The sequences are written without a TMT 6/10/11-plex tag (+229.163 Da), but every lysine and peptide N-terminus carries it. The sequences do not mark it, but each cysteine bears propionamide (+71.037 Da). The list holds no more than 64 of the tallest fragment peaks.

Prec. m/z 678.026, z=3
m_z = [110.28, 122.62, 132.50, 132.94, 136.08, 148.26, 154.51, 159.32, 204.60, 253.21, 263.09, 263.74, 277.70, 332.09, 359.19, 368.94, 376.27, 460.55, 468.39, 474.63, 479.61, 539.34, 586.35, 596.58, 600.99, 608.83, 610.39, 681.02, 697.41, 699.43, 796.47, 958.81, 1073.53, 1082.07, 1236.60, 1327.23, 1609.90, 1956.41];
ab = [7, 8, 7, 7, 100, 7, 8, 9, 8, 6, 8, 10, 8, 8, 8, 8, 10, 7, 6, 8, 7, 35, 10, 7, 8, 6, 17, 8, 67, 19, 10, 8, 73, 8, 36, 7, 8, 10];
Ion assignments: imm(Y) = 136.08; y1 = 376.27; y2 = 539.34; b3 = 586.35; y3 = 610.39; y4 = 697.41; b4 = 699.43; y5 = 796.47; b8 = 1073.53; b9 = 1236.60
Candidates, best first: {"QDILDDSGYVSAYK": "99%"}
Formula: C85[13C]8H144N18[15N]2O30
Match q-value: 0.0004
Protein: Tubulin polymerization-promoting protein family member 3 (Tppp3, Q9CRB6)
Organism: Mus musculus
Residues the ladder does not order: Q1-I3, D5-G8

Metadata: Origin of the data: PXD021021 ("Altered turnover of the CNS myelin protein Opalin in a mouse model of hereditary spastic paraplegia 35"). The sample is from Mus musculus. Recorded for this sample: material: brain myelin; mixed conditions: wild type and FA2H knockout at 6, 13 and 17 months. The protein sample was treated with trypsin for digestion. Analysis was carried out on LTQ Orbitrap Velos. Note that fragments of known charge are reported as if singly charged.